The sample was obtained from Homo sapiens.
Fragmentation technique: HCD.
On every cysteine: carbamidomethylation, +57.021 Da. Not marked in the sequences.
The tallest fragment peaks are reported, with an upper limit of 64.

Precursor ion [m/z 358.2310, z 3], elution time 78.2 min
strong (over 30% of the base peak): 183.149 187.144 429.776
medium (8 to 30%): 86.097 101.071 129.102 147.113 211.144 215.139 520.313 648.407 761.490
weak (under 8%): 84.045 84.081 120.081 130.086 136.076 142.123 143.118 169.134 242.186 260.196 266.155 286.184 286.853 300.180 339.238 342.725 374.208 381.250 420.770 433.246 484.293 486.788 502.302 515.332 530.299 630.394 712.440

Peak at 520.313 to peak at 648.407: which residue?
It works out to 128.094, which fits lysine (K) (residue mass 128.095).

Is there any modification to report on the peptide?
No, there is none to report.

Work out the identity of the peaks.
y1 147.113, y2 260.196, y4 520.313, y5 648.407, y6 761.490, y6(2+) 381.250, y7(2+) 429.776, y7(3+) 286.853, b2 215.139, y1-H2O 129.102, y1-NH3 130.086, y2-H2O 242.186, y3-H2O 339.238, y4-H2O 502.302, a2 187.144, int. IP-CO 183.149, int. IP 211.144, int. YPL 374.208, int. PIKYPL 712.440, immonium K-NH3 84.081, immonium L/I 86.097, immonium Y 136.076

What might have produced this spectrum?
TIPIKYPLK
Conf.: confident, 99%